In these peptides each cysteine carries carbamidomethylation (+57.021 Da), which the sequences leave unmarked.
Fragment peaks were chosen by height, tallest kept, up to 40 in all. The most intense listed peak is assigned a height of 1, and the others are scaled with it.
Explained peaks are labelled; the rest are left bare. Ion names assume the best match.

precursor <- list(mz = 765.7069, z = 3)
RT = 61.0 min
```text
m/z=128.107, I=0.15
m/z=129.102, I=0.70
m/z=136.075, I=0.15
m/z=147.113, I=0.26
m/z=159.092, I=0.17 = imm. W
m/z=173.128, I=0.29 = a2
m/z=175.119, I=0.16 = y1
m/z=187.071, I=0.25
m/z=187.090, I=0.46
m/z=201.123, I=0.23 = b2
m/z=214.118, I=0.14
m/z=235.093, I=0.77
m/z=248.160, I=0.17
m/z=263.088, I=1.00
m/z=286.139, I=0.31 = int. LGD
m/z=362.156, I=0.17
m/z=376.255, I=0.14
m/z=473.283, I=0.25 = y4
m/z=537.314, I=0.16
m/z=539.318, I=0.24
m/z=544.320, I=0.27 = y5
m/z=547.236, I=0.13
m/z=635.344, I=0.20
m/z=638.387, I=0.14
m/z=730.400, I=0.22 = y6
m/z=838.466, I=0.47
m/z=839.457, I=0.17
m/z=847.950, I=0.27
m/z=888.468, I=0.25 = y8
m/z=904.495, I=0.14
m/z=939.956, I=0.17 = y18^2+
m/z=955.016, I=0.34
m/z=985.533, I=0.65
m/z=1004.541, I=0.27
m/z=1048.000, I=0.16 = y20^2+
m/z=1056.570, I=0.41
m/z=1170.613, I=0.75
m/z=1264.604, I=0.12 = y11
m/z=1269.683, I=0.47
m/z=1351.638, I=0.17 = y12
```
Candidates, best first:
* VTDTGGLGDKSFNDGTWAGIQR	90%
Modified residues: none
Molecular formula: C98H151N29O35
Theoretical neutral mass: 2294.0927 Da
Precursor mass error: +2.7 ppm
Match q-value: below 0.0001
Protein: ABC-type transport system, periplasmic component/surface lipoprotein (Ferpe_0004, H9U9H4)
Protein positions: 25-46
Taxon: Fervidobacterium pennivorans
Neutral mass: 2294.099 Da
Peptide ends: one end was not made by the enzyme
Residues whose order the peaks leave open: V1-T2, D3-T4, G5-K10, F12-D14, G15-T16, G19-Q21

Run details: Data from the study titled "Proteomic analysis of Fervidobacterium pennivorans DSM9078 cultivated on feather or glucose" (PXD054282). The sample is from Fervidobacterium pennivorans DSM 9078. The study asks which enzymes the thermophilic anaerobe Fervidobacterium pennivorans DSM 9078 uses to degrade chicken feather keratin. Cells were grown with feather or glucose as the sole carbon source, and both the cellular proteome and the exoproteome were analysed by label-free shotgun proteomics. Experimental condition: strain: DSM 9078; genome: CP003260. Cleaved with trypsin. The peptides were measured on Orbitrap Exploris 480.